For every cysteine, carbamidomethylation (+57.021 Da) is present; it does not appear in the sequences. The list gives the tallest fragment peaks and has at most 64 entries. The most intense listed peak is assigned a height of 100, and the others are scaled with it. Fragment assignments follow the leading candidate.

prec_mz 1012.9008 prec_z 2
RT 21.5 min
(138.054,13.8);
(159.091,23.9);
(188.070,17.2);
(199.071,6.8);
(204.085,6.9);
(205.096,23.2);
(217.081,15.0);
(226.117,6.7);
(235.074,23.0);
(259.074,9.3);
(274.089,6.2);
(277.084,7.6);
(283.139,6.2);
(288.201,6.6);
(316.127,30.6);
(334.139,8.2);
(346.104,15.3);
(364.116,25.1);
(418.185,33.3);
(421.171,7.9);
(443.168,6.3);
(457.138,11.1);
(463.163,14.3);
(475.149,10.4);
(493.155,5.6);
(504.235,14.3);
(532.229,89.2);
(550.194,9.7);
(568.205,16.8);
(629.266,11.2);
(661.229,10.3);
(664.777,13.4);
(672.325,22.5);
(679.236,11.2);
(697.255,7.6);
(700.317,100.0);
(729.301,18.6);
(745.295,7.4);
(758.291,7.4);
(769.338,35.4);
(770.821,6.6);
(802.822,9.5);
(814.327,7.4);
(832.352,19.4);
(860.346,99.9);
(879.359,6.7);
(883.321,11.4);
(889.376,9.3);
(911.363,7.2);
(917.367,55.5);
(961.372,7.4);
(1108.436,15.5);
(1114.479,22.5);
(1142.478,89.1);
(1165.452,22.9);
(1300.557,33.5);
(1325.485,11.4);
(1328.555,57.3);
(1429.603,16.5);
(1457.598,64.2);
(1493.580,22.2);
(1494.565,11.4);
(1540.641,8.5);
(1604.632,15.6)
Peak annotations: 159.091 (immonium W), 199.071 (int. SE-H2O), 205.096 (y1), 217.081 (int. SE), 226.117 (int. PQ), 235.074 (int. M[Oxidation]S), 259.074 (int. EM[Oxidation]-H2O), 277.084 (int. EM[Oxidation]), 283.139 (int. NPA), 316.127 (y2-H2O), 334.139 (y2), 346.104 (int. EM[Oxidation]S-H2O), 364.116 (int. EM[Oxidation]S), 418.185 (b3), 421.171 (y3), 443.168 (int. NPAC), 463.163 (int. WEM[Oxidation]), 493.155 (int. EM[Oxidation]SE), 504.235 (a4), 532.229 (b4), 550.194 (y4-H2O), 568.205 (y4), 664.777 (b11(2+)), 672.325 (a6), 679.236 (y5-H2O), 700.317 (b6), 729.301 (b12(2+)), 802.822 (b13(2+)), 832.352 (a7), 860.346 (b7), 883.321 (y6), 889.376 (a8), 917.367 (b8), 1108.436 (y8), 1114.479 (a10), 1142.478 (b10), 1165.452 (y9), 1300.557 (a11), 1325.485 (y10), 1328.555 (b11), 1429.603 (a12), 1457.598 (b12), 1493.580 (y12), 1540.641 (b13-CH4SO), 1604.632 (b13)
ID: TCRNPACGPQWEM[Oxidation]SEW (very strong, 99%)
Molecular formula: C84H121N25O28S3; Mass error: -5.2 ppm; Bond coverage: 11 of 15; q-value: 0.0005; Source protein: ADAMTS-like protein 2 (Adamtsl2, Q7TSK7); Residues: 685-700; Precursor neutral mass: 2023.787 Da

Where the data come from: Proteolysis: chymotrypsin. Acquired on Q Exactive with HCD.